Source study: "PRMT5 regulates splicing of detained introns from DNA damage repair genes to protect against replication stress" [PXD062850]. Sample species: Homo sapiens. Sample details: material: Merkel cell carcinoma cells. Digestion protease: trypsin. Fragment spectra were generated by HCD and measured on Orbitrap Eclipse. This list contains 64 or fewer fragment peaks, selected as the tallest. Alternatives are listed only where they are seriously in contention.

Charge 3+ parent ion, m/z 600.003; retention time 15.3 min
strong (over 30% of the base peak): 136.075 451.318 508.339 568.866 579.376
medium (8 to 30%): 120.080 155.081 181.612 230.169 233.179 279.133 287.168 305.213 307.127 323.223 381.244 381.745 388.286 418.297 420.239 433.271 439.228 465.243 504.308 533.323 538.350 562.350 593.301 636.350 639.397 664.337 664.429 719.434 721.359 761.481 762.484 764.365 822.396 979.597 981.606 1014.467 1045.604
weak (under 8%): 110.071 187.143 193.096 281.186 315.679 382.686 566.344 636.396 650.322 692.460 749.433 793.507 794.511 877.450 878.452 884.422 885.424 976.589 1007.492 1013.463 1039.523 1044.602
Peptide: [TMTpro]-TTEIC[Carbamidomethyl]GAPGVGK[TMTpro] - confident
Matched intensity: 22%
Protein: DNA repair protein RAD51 homolog 3 (RAD51C, O43502)
Location: 120-131
Taxon: Homo sapiens
Measured neutral mass: 1796.987 Da
Order not shown by the fragments: T1-E3, C5-A7, G9-V10
Assignments: y1 (451.318) | y2 (508.339) | y4 (664.429) | y5 (761.481) | y5++ (381.244) | b3 (636.350) | b4 (749.433) | tag ion (305.213)